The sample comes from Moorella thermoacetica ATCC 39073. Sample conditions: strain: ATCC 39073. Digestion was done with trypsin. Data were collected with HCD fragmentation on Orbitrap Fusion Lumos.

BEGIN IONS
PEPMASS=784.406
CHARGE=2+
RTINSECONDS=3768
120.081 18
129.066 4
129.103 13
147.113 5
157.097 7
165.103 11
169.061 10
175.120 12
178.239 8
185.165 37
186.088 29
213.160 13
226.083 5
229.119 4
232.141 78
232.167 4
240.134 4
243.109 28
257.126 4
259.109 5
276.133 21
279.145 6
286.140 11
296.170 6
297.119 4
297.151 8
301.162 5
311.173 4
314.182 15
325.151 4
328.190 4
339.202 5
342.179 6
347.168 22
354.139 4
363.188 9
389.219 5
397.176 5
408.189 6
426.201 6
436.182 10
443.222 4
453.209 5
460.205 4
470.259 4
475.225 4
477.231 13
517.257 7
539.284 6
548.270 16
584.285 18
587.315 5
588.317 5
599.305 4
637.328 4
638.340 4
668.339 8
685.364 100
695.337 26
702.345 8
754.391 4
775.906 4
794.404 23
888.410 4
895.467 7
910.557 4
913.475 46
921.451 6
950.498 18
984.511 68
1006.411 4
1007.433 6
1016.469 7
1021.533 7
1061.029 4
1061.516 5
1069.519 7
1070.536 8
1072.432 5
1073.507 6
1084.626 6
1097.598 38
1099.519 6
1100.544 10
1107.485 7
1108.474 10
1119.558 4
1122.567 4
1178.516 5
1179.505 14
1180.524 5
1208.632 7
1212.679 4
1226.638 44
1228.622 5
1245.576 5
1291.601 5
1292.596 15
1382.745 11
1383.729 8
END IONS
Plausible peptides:
1. GQGVELAEVPLQDGR (secure, 99%)
Modifications: none
Elemental formula: C66H110N20O24
Intensity explained: 50%
Bond coverage: 12 of 14
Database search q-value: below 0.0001
Source protein: Probable glycine dehydrogenase (decarboxylating) subunit 1 (gcvPA, Q2RH48)
Protein positions: 173-187
Organism: Moorella thermoacetica
Annotated peaks: 129.10: int(GV-CO); 157.10: int(GV); 169.06: b2-NH3; 175.12: y1; 186.09: b2; 226.08: b3-NH3; 229.12: int(VE); 232.14: y2; 243.11: b3; 286.14: int(GVE); 314.18: a4; 325.15: b4-NH3; 339.20: int(PLQ); 342.18: b4; 347.17: y3; 453.21: b5-H2O; 475.23: y4; 588.32: y5; 637.33: b7-H2O; 668.34: y6-NH3; 685.36: y6; 895.47: y8-H2O; 913.48: y8; 984.51: y9; 1097.60: y10; 1208.63: y11-H2O; 1226.64: y11
Probable co-eluting peptide: IVDTTLRDGEQTAGVVFANSEK (3+), giving 147.11: y1; 213.16: b2; 328.19: b3; 363.19: y3; 477.23: y4; 548.27: y5; 695.34: y6; 794.40: y7; 950.50: y9; 1021.53: y10; 1228.62: b11